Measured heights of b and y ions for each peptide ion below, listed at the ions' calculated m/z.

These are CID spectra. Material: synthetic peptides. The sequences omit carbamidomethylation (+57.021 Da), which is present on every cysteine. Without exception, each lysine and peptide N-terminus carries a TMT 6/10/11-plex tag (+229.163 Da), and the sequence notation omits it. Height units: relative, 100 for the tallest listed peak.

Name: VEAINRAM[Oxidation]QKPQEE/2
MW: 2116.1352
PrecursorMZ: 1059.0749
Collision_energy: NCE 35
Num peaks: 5
808.471 75 b10(2+)
830.438 25 y12(2+)
912.546 50 b6
983.584 25 b7
985.548 100 b13(2+)

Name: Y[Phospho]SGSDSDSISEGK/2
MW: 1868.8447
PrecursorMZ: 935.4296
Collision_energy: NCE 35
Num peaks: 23
376.276 5 y1
433.297 31 y2
473.200 10 b1
560.232 4 b2
562.340 10 y3
617.253 4 b3
649.372 33 y4
704.285 2 b4
762.456 7 y5
819.312 98 b5
849.488 100 y6
906.344 3 b6
964.515 6 y7
1021.371 82 b7
1051.547 80 y8
1108.403 3 b8
1166.574 5 y9
1221.487 3 b9
1253.606 4 y10
1310.627 6 y11
1397.659 11 y12
1437.562 10 b11
1494.583 4 b12

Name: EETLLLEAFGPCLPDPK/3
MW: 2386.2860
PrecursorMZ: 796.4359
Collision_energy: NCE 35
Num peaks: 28
343.208 4 y4(2+)
359.213 1 b1
376.276 7 y1
399.750 3 y5(2+)
473.328 23 y2
528.292 34 y7(2+)
556.802 24 y8(2+)
588.355 2 y3
589.303 2 b3
630.336 11 y9(2+)
665.855 4 y10(2+)
685.408 100 y4
702.387 8 b4
730.376 5 y11(2+)
786.918 4 y12(2+)
815.471 6 b5
843.460 2 y13(2+)
928.555 5 b6
950.526 2 y15(2+)
958.523 4 y6
1015.047 2 y16(2+)
1055.576 12 y7
1057.598 8 b7
1112.597 9 y8
1128.635 10 b8
1259.666 1 y9
1275.703 19 b9
1332.725 18 b10

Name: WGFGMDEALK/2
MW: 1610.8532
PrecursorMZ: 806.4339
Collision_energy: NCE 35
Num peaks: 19
376.276 37 y1
402.737 3 y5(2+)
416.250 21 b1
473.271 15 b2
489.360 15 y2
560.397 37 y3
598.813 2 y9(2+)
620.339 19 b3
677.361 22 b4
689.440 100 y4
808.401 2 b5
923.428 98 b6
935.507 10 y6
992.528 28 y7
1052.471 28 b7
1123.508 22 b8
1139.597 16 y8
1196.618 46 y9
1236.592 20 b9

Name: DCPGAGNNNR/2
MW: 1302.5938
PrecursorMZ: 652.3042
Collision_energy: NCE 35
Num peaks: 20
289.162 2 y2
345.197 71 b1
351.668 2 y7(2+)
400.194 3 y8(2+)
403.205 4 y3
480.209 4 y9(2+)
505.228 59 b2
517.248 7 y4
574.269 19 y5
602.281 11 b3
645.306 11 y6
659.302 14 b4
702.328 25 y7
730.339 41 b5
787.361 15 b6
799.381 81 y8
901.404 15 b7
959.411 100 y9
1015.446 10 b8
1129.489 14 b9

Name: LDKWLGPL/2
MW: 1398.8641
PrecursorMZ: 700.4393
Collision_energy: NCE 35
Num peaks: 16
229.155 4 y2
286.176 3 y3
343.254 6 b1
458.281 49 b2
471.802 2 y6(2+)
501.313 42 b4(2+)
557.855 100 b5(2+)
585.340 3 y5
586.366 76 b6(2+)
634.892 18 b7(2+)
815.539 5 b3
942.597 47 y6
1001.618 7 b4
1057.624 10 y7
1114.703 8 b5
1171.724 12 b6